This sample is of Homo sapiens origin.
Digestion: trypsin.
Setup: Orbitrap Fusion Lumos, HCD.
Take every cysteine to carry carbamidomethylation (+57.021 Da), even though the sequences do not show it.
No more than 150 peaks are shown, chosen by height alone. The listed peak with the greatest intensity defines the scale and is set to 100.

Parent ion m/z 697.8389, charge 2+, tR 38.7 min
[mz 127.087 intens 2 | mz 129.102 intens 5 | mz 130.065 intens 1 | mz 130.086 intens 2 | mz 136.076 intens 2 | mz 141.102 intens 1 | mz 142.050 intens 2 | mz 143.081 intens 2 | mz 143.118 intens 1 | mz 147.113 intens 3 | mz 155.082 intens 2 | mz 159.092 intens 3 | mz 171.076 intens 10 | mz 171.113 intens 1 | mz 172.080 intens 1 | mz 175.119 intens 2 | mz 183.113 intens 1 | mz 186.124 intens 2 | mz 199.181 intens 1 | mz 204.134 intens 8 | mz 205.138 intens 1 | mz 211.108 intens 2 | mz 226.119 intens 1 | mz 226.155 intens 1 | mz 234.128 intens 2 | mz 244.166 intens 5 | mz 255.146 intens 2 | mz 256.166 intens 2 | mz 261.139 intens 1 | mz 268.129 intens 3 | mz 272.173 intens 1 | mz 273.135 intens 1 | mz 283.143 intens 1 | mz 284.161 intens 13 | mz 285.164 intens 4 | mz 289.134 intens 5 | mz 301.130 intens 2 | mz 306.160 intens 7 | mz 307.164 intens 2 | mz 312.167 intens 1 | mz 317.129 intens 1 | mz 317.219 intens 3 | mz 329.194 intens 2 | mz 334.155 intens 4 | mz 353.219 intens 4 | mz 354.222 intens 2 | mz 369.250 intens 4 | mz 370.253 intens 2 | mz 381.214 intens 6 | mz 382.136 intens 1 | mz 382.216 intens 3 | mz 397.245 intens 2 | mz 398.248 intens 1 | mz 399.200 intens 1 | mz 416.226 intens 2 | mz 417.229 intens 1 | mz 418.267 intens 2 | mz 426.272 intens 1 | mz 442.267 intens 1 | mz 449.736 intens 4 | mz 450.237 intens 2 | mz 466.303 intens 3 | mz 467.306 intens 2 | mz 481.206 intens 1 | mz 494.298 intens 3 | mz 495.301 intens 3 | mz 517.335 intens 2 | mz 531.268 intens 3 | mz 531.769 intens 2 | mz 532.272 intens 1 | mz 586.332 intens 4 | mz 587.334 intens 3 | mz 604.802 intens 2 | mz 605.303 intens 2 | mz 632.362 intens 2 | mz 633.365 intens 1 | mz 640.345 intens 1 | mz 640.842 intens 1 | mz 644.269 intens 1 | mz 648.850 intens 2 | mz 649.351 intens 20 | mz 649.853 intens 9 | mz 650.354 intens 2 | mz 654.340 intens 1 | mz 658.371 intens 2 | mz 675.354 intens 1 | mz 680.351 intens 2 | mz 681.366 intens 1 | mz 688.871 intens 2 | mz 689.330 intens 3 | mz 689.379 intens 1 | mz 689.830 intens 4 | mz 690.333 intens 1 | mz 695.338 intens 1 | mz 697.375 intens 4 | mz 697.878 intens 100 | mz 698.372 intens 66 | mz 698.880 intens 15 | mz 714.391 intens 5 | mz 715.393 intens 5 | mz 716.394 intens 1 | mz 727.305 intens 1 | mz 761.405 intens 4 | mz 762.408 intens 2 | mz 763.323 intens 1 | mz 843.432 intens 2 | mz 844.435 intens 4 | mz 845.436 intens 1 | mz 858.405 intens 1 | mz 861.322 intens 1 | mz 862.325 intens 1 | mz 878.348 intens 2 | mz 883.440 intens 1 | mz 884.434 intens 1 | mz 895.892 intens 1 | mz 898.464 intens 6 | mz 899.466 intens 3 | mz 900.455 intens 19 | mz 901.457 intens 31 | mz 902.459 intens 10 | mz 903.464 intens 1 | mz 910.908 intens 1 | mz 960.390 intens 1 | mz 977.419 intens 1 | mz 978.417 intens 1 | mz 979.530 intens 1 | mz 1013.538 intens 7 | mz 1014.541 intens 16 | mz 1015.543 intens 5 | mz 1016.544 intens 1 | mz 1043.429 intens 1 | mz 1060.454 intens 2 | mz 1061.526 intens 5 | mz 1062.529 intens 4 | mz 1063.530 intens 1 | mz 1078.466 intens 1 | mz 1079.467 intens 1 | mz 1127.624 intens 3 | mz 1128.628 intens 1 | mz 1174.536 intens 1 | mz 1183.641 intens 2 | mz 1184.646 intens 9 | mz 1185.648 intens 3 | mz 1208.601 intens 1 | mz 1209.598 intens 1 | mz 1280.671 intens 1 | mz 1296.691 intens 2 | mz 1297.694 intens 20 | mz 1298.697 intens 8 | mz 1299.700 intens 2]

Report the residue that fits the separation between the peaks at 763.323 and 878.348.
Observed 115.025, residue mass 115.027, matched to aspartate (D).

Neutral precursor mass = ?
Neutral mass: 1393.663 Da; formula: (m/z − 1.00728) × 2.

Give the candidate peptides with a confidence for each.
WFYHEDVTLGK
Conf.: high

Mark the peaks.
129.102 → y1-H2O
130.086 → y1-NH3
136.076 → Imm-Y
147.113 → y1
159.092 → Imm-W
186.124 → y2-H2O
204.134 → y2
205.138 → y2 isotope
306.160 → a2
307.164 → a2 isotope
317.219 → y3
334.155 → b2
382.136 → int. HED
418.267 → y4
449.736 → y8++
450.237 → y8++ isotope
481.206 → int. HEDV
517.335 → y5
531.268 → y9++
531.769 → y9++ isotope
532.272 → y9++ 2nd isotope
604.802 → y10++
605.303 → y10++ isotope
632.362 → y6
633.365 → y6 isotope
689.330 → precursor-NH3++
689.830 → precursor-NH3++ isotope
690.333 → precursor-NH3++ 2nd isotope
761.405 → y7
762.408 → y7 isotope
763.323 → b5
878.348 → b6
898.464 → y8
899.466 → y8 isotope
977.419 → b7
978.417 → b7 isotope
1060.454 → b8-H2O
1061.526 → y9
1062.529 → y9 isotope
1063.530 → y9 2nd isotope
1078.466 → b8
1079.467 → b8 isotope
1208.601 → y10
1209.598 → y10 isotope